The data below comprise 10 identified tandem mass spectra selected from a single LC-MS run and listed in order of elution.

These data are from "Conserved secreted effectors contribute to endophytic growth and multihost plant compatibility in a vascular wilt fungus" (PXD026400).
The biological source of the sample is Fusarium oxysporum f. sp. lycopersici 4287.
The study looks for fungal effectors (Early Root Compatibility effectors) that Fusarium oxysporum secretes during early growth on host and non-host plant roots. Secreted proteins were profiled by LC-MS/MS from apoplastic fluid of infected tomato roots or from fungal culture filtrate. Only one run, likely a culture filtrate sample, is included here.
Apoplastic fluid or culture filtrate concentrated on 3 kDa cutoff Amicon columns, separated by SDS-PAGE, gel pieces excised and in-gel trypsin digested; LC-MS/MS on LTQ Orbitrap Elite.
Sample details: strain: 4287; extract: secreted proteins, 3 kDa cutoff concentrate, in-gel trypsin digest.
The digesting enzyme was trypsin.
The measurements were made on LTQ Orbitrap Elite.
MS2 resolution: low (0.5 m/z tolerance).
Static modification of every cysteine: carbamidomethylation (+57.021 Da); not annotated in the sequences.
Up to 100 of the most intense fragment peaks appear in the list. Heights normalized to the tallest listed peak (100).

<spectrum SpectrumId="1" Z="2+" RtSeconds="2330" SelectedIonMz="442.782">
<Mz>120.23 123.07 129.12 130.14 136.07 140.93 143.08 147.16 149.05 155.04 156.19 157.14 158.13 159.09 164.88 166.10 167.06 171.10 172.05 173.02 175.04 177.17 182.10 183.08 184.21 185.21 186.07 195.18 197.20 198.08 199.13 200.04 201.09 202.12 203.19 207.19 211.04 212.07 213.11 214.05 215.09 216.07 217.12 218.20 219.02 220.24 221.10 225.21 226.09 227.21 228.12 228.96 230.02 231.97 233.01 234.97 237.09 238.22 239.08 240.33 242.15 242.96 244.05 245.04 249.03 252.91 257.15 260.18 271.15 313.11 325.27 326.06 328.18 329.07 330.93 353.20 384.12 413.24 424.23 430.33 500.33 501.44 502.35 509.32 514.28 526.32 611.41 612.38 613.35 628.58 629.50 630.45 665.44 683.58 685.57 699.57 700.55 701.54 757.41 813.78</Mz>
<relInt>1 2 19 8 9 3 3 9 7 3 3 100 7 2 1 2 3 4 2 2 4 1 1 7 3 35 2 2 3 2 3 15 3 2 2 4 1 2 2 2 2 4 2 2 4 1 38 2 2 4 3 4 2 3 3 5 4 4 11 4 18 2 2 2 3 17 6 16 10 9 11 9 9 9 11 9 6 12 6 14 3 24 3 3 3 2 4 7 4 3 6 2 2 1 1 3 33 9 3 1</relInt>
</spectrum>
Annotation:
y1 +K: 147.16
y2 +L: 260.18
y4 +GL: 430.33
y5 +A: 501.44
y6 +Q: 629.50
y7 +A: 700.55
b2 +AL: 185.21
y1-H2O: 129.12
y2-H2O: 242.15
y4-NH3: 413.24
y6-NH3: 612.38
a2: 157.14
y5 isotope: 502.35
y6-NH3 isotope: 613.35
y6 isotope: 630.45
y7 isotope: 701.54
Putative peptide: ALAQAGLLK
How sure: very likely, 95%

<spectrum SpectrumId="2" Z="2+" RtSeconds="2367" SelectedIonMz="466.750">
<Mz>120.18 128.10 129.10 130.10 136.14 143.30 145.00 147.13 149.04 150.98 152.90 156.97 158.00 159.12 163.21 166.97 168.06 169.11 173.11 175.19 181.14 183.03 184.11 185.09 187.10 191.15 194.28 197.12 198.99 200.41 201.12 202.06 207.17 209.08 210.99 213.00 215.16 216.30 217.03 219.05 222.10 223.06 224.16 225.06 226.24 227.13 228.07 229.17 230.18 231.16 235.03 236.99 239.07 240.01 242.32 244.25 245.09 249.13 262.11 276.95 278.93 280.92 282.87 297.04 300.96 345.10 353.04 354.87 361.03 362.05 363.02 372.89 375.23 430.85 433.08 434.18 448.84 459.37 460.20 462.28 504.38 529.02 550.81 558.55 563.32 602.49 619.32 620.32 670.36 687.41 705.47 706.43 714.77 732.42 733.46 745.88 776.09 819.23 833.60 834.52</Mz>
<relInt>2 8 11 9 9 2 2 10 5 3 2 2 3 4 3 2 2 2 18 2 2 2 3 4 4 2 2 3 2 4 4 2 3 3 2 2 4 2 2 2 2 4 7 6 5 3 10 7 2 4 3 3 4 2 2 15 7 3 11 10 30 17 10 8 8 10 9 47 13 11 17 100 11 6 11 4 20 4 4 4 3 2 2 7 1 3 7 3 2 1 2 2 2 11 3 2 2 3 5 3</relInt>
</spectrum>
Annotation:
y1 +K: 147.13
y2 +D: 262.11
y3 +I: 375.23
y4 +E: 504.38
y5 +D: 619.32
y6 +L: 732.42
b2 +VT: 201.12
y1-H2O: 129.10
a2: 173.11
y5 isotope: 620.32
y6 isotope: 733.46
Putative peptide: VTLDEIDK
How sure: very likely, 90%

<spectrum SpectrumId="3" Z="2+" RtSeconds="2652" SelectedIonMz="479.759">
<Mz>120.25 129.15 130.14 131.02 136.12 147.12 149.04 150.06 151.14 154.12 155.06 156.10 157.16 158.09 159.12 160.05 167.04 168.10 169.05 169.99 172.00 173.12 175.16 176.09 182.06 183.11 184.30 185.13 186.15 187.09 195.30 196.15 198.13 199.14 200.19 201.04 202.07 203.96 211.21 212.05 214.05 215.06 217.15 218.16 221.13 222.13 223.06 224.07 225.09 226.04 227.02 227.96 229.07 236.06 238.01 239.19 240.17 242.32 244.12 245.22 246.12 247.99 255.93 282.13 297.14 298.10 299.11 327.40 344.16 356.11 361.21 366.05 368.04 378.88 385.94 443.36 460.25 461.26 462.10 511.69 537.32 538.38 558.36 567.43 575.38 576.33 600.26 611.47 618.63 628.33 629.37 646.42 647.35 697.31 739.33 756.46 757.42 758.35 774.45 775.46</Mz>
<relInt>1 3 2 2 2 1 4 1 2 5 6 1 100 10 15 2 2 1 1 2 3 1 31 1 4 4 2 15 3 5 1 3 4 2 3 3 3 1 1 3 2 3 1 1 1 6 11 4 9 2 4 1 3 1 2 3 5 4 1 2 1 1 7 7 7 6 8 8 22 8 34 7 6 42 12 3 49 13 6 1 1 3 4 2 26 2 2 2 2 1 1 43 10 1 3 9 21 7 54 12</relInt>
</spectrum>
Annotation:
y1 +R: 175.16
y2 +W: 361.21
y3 +V: 460.25
y4 +D: 575.38
y5 +A: 646.42
y6 +Q: 774.45
b2 +AI: 185.13
y2-NH3: 344.16
y3-NH3: 443.36
y4-NH3: 558.36
y6-NH3: 757.42
y6-H2O^2: 378.88
a2 or y1-H2O: 157.16
y6-H2O or a7: 756.46
W immonium: 159.12
y3 isotope: 461.26
y4 isotope: 576.33
y5 isotope: 647.35
y6-NH3 isotope: 758.35
y6 isotope: 775.46
Putative peptide: AIQADVWR
How sure: near certain, 98%

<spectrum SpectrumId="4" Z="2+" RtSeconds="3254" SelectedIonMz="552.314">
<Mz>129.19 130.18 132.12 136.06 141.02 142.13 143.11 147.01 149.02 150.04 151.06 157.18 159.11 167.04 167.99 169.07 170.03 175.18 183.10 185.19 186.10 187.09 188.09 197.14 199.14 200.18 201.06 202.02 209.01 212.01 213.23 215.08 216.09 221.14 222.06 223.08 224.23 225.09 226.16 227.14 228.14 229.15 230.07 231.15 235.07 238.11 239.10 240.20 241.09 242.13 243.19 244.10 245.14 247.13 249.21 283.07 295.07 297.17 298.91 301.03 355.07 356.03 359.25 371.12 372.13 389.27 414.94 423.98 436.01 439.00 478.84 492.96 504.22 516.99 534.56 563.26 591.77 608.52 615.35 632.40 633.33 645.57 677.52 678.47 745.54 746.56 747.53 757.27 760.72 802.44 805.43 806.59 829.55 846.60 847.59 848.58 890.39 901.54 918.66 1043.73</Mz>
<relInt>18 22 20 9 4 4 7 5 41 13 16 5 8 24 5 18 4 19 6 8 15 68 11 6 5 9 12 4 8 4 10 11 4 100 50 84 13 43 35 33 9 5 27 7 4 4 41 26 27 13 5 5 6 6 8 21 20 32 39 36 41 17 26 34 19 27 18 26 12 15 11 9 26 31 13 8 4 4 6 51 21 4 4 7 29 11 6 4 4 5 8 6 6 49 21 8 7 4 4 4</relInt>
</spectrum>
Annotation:
y1 +R: 175.18
y3 +LT: 389.27
y4 +D: 504.22
y5 +K: 632.40
y6 +I: 745.54
y7 +T: 846.60
y7^2: 423.98
y8^2 +W: 516.99
b3 +AWT: 359.25
y1-H2O: 157.18
y5-NH3: 615.35
y7-NH3: 829.55
a2: 230.07
a8: 901.54
b7^2 or y7-H2O^2: 414.94
W immonium: 159.11
y5 isotope: 633.33
y6 isotope: 746.56
y7 isotope: 847.59
Putative peptide: AWTIKDLTR
How sure: near certain, 98%

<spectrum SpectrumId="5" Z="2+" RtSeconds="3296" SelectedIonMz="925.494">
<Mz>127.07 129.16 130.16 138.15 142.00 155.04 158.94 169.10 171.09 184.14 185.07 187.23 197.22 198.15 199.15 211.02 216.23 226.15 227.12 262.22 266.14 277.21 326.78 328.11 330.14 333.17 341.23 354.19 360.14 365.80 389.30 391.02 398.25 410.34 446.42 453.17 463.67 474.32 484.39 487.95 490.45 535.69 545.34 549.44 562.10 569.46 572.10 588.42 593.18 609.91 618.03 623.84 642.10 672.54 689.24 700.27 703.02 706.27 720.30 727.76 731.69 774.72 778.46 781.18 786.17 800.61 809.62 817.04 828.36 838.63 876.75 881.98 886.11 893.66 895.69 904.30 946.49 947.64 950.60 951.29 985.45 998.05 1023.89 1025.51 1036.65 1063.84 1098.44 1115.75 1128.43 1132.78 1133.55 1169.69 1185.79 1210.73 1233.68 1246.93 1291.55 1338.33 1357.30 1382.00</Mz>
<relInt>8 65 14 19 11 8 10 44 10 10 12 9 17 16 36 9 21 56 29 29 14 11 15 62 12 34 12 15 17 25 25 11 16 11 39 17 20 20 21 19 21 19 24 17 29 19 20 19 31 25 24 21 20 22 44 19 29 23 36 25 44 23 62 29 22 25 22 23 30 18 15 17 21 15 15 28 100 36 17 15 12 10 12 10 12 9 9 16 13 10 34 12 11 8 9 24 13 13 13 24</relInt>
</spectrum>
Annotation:
y3 +SVK: 333.17
y4 +I: 446.42
y5 +F: 593.18
y7 +AN: 778.46
y9 +PA: 946.49
y11 +SV: 1132.78
y12^2 +N: 623.84
y16^2: 881.98
b2 +SK: 216.23
b8: 904.30
y1-H2O: 129.16
b2-NH3: 199.15
b6-H2O: 700.27
y9 isotope: 947.64
Putative peptide: SKPQYNSVPAANFISVK
How sure: near certain, 99%

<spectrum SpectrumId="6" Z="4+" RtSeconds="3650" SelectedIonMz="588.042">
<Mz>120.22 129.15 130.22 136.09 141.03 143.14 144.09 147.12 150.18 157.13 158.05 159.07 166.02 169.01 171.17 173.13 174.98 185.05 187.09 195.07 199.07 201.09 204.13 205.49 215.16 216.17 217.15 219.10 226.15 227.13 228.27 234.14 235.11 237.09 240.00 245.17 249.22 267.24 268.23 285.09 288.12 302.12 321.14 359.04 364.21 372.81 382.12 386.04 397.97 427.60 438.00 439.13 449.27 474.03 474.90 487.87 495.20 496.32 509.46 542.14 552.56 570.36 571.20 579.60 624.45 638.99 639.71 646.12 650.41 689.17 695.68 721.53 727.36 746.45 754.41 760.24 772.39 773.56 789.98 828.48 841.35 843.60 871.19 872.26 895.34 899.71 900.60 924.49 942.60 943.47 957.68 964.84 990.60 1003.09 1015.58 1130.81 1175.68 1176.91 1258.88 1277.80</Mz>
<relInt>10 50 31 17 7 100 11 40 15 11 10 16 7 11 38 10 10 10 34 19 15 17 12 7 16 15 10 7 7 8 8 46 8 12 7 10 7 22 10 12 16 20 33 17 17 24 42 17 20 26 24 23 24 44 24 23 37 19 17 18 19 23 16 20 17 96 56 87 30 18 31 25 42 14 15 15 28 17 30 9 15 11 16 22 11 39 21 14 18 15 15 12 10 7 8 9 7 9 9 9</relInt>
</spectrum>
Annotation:
y1 +K: 147.12
y2 +S: 234.14
y3 +S: 321.14
y5 +GA: 449.27
y9^2: 438.00
y10^2 +D: 495.20
y11 +W: 1175.68
y12^2 +T: 638.99
y13^2 +L: 695.68
y16^2 +YST: 871.19
y17^2 +G: 899.71
y18^3 +H: 646.12
y20^3 +DE: 727.36
b2 +AV: 171.17
b7: 772.39
y1-H2O: 129.15
b8-H2O: 841.35
a2: 143.14
Y immonium: 136.09
W immonium: 159.07
b7 isotope: 773.56
Putative peptide: AVDEHGYSTLTWDRLGVGASSK
How sure: near certain, 99%

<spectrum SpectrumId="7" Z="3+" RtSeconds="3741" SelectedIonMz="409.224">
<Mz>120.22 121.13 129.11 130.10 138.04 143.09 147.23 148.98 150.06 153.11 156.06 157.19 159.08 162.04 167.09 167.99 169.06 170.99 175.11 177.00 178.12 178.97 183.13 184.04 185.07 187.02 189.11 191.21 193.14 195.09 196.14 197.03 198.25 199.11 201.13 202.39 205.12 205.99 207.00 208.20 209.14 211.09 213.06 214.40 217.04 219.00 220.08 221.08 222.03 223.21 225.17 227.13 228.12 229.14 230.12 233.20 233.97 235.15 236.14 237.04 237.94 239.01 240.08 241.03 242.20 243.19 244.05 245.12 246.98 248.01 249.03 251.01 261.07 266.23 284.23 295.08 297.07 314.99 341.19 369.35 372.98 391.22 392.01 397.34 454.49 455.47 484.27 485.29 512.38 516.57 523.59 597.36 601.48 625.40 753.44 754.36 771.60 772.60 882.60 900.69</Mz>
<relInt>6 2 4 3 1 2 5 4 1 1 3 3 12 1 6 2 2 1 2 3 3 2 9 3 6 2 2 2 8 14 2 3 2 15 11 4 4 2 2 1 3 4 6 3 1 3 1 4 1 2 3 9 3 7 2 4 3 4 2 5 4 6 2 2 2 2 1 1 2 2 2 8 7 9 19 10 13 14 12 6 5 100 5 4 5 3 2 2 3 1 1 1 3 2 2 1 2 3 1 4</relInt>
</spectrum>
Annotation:
y1 +K: 147.23
y2 +H: 284.23
y3 +G: 341.19
y5 +FI: 601.48
y7 +GL: 771.60
b2 +ID: 229.14
b5 +PEG: 512.38
y2-H2O: 266.23
y8-H2O^3: 295.08
b2-H2O: 211.09
a2: 201.13
F immonium: 120.22
Putative peptide: IDPEGLFIGHK
How sure: very likely, 90%

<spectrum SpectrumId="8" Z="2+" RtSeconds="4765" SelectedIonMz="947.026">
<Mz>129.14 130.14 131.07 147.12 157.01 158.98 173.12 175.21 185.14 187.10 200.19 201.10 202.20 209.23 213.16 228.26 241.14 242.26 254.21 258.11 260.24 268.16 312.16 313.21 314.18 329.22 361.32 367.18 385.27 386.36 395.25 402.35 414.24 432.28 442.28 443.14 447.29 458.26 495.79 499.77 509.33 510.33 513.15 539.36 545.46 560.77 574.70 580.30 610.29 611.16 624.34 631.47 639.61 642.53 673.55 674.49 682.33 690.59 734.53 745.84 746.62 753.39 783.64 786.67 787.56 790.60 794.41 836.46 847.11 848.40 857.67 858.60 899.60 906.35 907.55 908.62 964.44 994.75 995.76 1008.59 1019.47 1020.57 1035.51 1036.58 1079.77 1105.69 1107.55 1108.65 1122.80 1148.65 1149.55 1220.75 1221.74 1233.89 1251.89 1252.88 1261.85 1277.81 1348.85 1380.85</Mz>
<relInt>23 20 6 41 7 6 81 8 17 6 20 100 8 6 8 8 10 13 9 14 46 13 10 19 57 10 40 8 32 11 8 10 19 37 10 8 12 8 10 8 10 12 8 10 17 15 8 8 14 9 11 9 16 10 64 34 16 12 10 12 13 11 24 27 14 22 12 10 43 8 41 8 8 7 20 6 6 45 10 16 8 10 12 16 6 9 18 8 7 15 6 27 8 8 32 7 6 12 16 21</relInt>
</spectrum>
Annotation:
y1 +K: 147.12
y2 +L: 260.24
y3 +T: 361.32
y4 +A: 432.28
y5 +L: 545.46
y7 +GA: 673.55
y8 +I: 786.67
y9 +A: 857.67
y10 +H: 994.75
y11 +Q: 1122.80
y12 +E: 1251.89
y13 +E: 1380.85
y15^2 +AQ: 790.60
y16^2 +L: 847.11
b2 +TV: 201.10
b3 +L: 314.18
b4 +A: 385.27
b5 +Q: 513.15
b6 +E: 642.53
b8 +EQ: 899.60
b9 +H: 1036.58
b10 +A: 1107.55
b11 +I: 1220.75
b12 +G: 1277.81
b13 +A: 1348.85
y1-H2O: 129.14
y2-H2O: 242.26
y11-NH3: 1105.69
y12-H2O: 1233.89
b4-H2O: 367.18
b6-H2O: 624.34
b7-H2O: 753.39
b9-NH3: 1019.47
a2: 173.12
a10: 1079.77
b4 isotope: 386.36
y7 isotope: 674.49
y8 isotope: 787.56
y9 isotope: 858.60
y10 isotope: 995.76
b10 isotope: 1108.65
b11 isotope: 1221.74
y12 isotope: 1252.88
Putative peptide: TVLAQEEQHAIGALATLK
How sure: near certain, 99%

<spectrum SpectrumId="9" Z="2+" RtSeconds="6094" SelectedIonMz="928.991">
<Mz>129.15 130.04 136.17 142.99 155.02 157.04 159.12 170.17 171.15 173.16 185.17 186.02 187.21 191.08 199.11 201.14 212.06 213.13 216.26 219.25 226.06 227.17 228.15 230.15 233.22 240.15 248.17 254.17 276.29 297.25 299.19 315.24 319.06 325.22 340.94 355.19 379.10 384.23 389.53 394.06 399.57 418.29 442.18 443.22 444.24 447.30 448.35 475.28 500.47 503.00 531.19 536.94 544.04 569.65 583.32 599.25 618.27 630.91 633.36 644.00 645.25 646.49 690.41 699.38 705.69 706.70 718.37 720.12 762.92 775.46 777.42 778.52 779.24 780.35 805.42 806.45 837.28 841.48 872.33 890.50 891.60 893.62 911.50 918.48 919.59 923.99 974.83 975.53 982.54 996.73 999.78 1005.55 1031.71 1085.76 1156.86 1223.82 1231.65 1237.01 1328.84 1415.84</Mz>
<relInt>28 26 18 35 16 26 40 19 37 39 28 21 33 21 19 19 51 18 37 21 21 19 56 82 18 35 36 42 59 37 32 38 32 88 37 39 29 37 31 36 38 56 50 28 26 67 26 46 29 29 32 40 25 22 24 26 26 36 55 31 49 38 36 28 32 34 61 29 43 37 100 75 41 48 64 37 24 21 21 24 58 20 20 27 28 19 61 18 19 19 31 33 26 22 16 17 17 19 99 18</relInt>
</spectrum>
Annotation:
y4: 418.29
y5 +I: 531.19
y9: 974.83
y11 +EQ: 1231.65
y12 +P: 1328.84
y13 +S: 1415.84
y17^2: 893.62
b2 +AA: 142.99
b3 +S: 230.15
b5 +IV: 442.18
y1-H2O: 129.15
b3-H2O: 212.06
b4-H2O: 325.22
y6-H2O or y13-H2O^2: 699.38
W immonium: 159.12
Putative peptide: AASIVSPEQGAEWIASLK
How sure: near certain, 99%

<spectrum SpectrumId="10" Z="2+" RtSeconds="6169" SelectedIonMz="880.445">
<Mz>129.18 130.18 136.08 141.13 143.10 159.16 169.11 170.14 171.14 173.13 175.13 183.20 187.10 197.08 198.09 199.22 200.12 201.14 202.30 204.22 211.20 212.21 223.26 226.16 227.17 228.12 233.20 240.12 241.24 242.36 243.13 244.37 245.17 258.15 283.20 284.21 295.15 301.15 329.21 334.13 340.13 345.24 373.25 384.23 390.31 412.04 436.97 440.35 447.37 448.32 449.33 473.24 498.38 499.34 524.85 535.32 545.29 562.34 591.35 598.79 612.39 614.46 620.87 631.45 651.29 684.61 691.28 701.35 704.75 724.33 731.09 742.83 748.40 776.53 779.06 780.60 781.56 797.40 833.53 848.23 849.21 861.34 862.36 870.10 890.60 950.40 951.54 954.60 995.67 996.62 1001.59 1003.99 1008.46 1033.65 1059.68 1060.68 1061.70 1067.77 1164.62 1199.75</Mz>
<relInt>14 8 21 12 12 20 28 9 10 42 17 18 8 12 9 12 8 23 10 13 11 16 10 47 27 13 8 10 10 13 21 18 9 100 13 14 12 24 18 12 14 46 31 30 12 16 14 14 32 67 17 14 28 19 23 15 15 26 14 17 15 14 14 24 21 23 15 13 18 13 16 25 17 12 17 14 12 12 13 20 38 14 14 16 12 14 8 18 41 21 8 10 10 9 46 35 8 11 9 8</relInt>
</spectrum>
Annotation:
y2 +GK: 204.22
y4 +PM(+15.99): 448.32
y5 +N: 562.34
y6 +W: 748.40
y7 +L: 861.34
y9 +PT: 1059.68
b2 +SL: 201.14
b3 +G: 258.15
b4 +A: 329.21
b8: 701.35
y1-H2O: 129.18
y2-NH3: 187.10
y5-NH3: 545.29
b2-H2O: 183.20
b3-H2O: 240.12
a2: 173.13
y15^2 or b9-H2O: 780.60
W immonium: 159.16
y4 isotope: 449.33
y9 isotope: 1060.68
Putative peptide: SLGAPAGFPTLWNPM(+15.99)GK
How sure: near certain, 99%